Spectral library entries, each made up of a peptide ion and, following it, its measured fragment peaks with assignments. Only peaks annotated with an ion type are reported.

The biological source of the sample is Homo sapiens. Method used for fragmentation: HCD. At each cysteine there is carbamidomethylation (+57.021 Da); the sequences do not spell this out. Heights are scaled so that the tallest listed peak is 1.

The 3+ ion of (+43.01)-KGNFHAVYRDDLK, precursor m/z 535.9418
(101.107,0.019) (immonium K), (110.071,0.236) (immonium H), (120.081,0.148) (immonium F), (129.102,0.867) (y1-H2O),
(130.086,0.343) (y1-NH3), (136.076,0.056) (immonium Y), (144.113,0.017) (a1), (147.113,0.590) (y1),
(172.071,0.117) (internal-GN), (181.108,0.015) (internal-HA-CO), (209.103,0.053) (internal-HA), (212.103,0.069) (b2-NH3),
(229.129,0.025) (b2), (242.186,0.095) (y2-H2O), (243.170,0.017) (y2-NH3), (257.140,0.025) (internal-FH-CO),
(260.197,1.000) (y2), (285.135,0.091) (internal-FH), (305.641,0.016) (b5-NH3++), (319.140,0.023) (internal-GNF),
(326.146,0.091) (b3-NH3), (343.173,0.015) (b3), (356.172,0.022) (internal-FHA), (375.224,0.041) (y3),
(387.162,0.019) (internal-RDD), (399.177,0.017) (internal-NFH), (456.201,0.045) (internal-GNFH), (473.215,0.026) (b4-NH3),
(490.265,0.030) (y8++), (530.267,0.045) (parent-NH3+++), (530.601,0.051) (parent-NH3+++ M+1), (550.225,0.062) (internal-YRDD),
(558.794,0.102) (b9++), (610.273,0.085) (b5-NH3), (632.328,0.053) (y10++), (646.350,0.024) (y5),
(665.302,0.305) (b11-NH3++), (673.815,0.030) (b11++), (681.311,0.056) (b6-NH3), (689.348,0.039) (y11++),
(708.854,0.043) (y12-H2O++), (717.860,0.180) (y12++), (780.382,0.044) (b7-NH3), (791.405,0.028) (y6-H2O),
(809.416,0.110) (y6), (890.476,0.034) (y7-H2O), (908.485,0.108) (y7), (961.510,0.056) (y8-H2O),
(979.521,0.181) (y8), (1116.579,0.032) (b9)
Probability correct: 99%